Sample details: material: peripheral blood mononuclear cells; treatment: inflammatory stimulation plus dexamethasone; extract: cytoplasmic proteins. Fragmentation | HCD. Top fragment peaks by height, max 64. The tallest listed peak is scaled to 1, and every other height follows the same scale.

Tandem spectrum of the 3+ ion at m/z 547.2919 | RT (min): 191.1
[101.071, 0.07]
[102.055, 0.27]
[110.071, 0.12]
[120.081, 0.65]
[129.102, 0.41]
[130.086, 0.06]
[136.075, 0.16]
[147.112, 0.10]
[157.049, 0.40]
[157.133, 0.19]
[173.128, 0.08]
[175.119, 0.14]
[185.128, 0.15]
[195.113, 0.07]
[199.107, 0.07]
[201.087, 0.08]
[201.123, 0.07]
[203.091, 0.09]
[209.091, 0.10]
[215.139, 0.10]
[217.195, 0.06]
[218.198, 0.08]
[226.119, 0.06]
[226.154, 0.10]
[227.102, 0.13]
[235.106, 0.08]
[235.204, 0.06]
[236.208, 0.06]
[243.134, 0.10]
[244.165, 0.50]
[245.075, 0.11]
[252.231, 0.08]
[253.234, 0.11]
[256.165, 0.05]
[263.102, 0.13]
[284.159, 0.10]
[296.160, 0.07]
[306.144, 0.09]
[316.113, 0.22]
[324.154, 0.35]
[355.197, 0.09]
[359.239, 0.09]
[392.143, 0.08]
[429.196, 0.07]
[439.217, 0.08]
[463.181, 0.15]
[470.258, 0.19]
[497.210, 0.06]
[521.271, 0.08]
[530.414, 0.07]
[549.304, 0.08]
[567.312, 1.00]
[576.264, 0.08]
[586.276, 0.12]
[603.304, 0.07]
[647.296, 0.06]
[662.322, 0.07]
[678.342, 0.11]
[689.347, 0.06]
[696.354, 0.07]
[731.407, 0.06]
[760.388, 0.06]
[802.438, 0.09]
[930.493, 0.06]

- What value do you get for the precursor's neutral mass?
  By the relation M = (m/z − 1.00728) × 3, M is 1638.854 Da.

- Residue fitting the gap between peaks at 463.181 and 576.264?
  The peaks are 113.083 apart, matching leucine or isoleucine (L/I) with residue mass 113.084.

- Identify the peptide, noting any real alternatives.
  * FDEAILAALEPPEPK: almost certain, 99%

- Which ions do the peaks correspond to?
  y5 567.312
immonium F 120.081
y2 244.165
y1-H2O 129.102
internal-EPP 324.154
immonium E 102.055
internal-DEA 316.113
y4 470.258
internal-AI-CO 157.133
internal-AI 185.128
b4 463.181
b2 263.102
internal-EP 227.102
internal-DE 245.075
y6-H2O 678.342
internal-LE-CO 215.139
y2-H2O 226.154
internal-LE 243.134
y1 147.112
y5^2 284.159
internal-EP-H2O 209.091
y3-H2O 355.197
internal-EPP-H2O 306.144
b5 576.264
b3 392.143
y5-H2O 549.304
a2 235.106
internal-EA 201.087
internal-EP-CO 199.107
internal-DEAI 429.196
y6 696.354
internal-PP 195.113
y1-NH3 130.086
b7 760.388
b6 689.347
internal-LAA 256.165

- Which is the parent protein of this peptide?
  Cell division control protein 42 homolog (CDC42, P60953), residues 169 to 183.

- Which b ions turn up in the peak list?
  b2, b3, b4, b5, b6 and b7.

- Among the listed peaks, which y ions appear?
  y1, y2, y4, y5 and y6.